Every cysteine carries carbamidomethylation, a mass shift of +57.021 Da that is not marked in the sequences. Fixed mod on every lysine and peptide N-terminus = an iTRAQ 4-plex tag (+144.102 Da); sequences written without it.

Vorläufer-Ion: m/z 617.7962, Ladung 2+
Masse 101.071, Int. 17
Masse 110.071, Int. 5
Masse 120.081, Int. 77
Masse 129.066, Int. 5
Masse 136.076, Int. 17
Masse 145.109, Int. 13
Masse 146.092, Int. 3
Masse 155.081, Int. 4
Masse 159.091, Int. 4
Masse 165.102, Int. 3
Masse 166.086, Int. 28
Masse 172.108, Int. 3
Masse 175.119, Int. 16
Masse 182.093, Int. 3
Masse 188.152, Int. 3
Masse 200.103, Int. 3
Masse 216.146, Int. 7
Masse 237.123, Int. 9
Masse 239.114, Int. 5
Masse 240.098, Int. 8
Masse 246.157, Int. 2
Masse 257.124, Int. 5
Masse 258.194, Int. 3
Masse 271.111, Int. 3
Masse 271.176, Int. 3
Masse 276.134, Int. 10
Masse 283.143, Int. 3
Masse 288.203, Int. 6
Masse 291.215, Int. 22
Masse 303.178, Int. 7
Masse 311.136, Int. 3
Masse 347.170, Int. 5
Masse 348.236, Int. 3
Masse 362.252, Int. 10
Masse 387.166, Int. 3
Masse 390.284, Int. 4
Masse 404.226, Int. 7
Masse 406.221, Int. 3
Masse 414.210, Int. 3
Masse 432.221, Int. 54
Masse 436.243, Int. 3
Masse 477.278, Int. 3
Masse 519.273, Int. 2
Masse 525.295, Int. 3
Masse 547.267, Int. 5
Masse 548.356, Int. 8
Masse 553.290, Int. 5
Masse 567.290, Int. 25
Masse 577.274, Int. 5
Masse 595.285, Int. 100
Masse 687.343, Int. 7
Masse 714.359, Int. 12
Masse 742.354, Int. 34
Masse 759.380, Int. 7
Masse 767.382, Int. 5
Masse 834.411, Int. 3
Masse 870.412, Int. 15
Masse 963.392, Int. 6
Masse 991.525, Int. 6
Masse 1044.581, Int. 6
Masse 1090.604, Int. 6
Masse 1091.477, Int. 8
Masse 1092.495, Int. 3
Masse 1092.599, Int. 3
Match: ASEYFQQAF 0.99
Chemical formula: C55[13C]3H79N12[15N]O17; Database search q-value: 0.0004; Source protein: Tetratricopeptide repeat protein 29 (Ttc29, Q80VM3); Residues: 373-381; Organism: Mus musculus; Termini: one end was not made by the enzyme
What each peak is:
595.285: b4
120.081: imm(F)
432.221: b3
742.354: b5
166.086: y1
567.290: a4
136.076: imm(Y)
101.071: imm(Q)
870.412: b6
145.109: cleaved tag
714.359: a5
276.134: FQ internal
237.123: y2
303.178: b2
216.146: b1
404.226: a3
577.274: b4-18
257.124: QQ internal
347.170: y3-18
311.136: YF internal
414.210: b3-18
172.108: QA-28 internal
200.103: QA internal
188.152: a1
283.143: YF-28 internal

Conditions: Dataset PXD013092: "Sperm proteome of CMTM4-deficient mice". Organism of origin: Mus musculus. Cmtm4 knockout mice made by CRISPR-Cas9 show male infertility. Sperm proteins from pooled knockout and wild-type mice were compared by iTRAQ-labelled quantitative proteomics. Recorded for this sample: material: sperm; itraq mix: Cmtm4 knockout and wild type. The protease used was trypsin. The peptides were measured on Q Exactive.